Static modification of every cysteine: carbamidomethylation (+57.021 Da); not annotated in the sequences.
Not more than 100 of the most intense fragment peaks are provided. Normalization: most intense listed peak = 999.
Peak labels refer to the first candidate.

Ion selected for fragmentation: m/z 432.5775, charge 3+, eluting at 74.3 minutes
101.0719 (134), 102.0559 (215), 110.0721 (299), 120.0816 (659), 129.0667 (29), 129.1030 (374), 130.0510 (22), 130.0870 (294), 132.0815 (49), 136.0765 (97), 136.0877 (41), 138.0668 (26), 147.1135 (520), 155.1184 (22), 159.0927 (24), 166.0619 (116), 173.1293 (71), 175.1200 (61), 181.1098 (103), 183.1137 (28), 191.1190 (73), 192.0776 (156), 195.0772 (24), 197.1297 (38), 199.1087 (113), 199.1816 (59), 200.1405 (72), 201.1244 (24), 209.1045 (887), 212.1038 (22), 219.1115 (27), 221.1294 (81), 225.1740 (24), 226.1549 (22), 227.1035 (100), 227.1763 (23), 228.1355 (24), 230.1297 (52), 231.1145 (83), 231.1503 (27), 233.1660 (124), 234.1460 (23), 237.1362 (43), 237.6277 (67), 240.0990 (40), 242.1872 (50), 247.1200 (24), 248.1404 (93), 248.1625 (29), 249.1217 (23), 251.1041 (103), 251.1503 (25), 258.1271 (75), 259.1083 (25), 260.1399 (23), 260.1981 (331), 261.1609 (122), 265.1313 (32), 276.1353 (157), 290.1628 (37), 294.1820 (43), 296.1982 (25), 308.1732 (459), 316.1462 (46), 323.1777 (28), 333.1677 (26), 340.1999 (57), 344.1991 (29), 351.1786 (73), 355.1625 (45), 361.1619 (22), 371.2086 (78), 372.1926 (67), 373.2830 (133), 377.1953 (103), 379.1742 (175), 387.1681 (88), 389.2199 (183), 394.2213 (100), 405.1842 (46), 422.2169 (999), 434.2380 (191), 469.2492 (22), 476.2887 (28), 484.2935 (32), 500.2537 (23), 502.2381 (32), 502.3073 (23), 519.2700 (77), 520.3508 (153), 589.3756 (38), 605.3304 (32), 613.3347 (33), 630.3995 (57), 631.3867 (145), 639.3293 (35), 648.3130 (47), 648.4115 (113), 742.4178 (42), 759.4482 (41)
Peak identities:
y1 +K: 147.1135
y2 +L: 260.1981
y3 +L: 373.2830
y4 +F: 520.3508
y5 +Q: 648.4115
b2 +AH: 209.1045
b3 +V: 308.1732
b4 +N: 422.2169
b5 +P: 519.2700
b5^2: 260.1399
b6 +E: 648.3130
y1-18: 129.1030
y1-17: 130.0870
y2-18: 242.1872
y5-17: 631.3867
y6-18: 759.4482
b3-18: 290.1628
b5-17: 502.2381
b6-17^2: 316.1462
a2: 181.1098
a4: 394.2213
int(PE-28): 199.1087
int(LL-28): 199.1816
int(NP): 212.1038
int(PE): 227.1035
int(LL): 227.1763
int(FL-28): 233.1660
int(HV): 237.1362
int(QF-28): 248.1404
int(FL): 261.1609
int(QF): 276.1353
int(HVN): 351.1786
int(PEQ): 355.1625
int(QFL): 389.2199
int(QFLL): 502.3073
immonium Q: 101.0719
immonium E: 102.0559
immonium H: 110.0721
immonium F: 120.0816
Ranked matches:
- AHVNPEQFLLK	0.99
Mods: none
Chemical formula: C60H94N16O16
Precursor error: +5.6 ppm
Backbone bonds with an ion: 9 of 10
Protein's organism: Candida albicans

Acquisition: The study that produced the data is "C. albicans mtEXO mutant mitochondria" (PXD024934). Organism(s): Candida albicans. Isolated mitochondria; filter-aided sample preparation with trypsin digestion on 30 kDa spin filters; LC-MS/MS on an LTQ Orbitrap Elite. Conditions of this sample: material: isolated mitochondria; extract: FASP trypsin digest. The sample was digested using trypsin. These are HCD spectra acquired on LTQ Orbitrap Elite.